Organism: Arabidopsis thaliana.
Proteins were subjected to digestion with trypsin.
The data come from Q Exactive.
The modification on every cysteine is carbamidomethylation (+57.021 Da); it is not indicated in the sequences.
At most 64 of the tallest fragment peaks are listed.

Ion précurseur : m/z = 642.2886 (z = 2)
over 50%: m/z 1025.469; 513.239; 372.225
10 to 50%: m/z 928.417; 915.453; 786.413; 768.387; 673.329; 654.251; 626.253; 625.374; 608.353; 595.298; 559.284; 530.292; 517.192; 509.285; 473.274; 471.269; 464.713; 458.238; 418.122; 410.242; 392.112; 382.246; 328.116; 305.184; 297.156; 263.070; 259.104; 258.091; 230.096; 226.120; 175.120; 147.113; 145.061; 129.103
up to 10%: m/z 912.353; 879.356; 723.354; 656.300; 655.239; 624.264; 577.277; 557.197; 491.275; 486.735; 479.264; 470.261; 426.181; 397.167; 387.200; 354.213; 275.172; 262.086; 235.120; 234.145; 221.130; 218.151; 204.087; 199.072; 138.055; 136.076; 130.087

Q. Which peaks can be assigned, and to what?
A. y_1 at 147.113 | y_2 at 218.151 | y_3 at 275.172 | y_4 at 372.225 | y_5 at 509.285 | y_6 at 608.353 | y_7 at 768.387 | y_8 at 928.417 | y_8²⁺ at 464.713 | y_9 at 1025.469 | y_9²⁺ at 513.239 | b_2 at 145.061 | b_3 at 259.104 | b_8 at 912.353 | y_1-H2O at 129.103 | y_1-NH3 at 130.087 | y_4-H2O at 354.213 | int PGA at 226.120 | int PC-CO at 230.096 | int HP at 235.120 | int PC at 258.091 | int CVH at 397.167 | int PCC at 418.122 | int PCCV at 517.192 | int CCVH at 557.197 | int PCCVH at 654.251

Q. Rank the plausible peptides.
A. SGNPCCVHPGAK
Match confidence: 0.99
Alternative assignments: n/a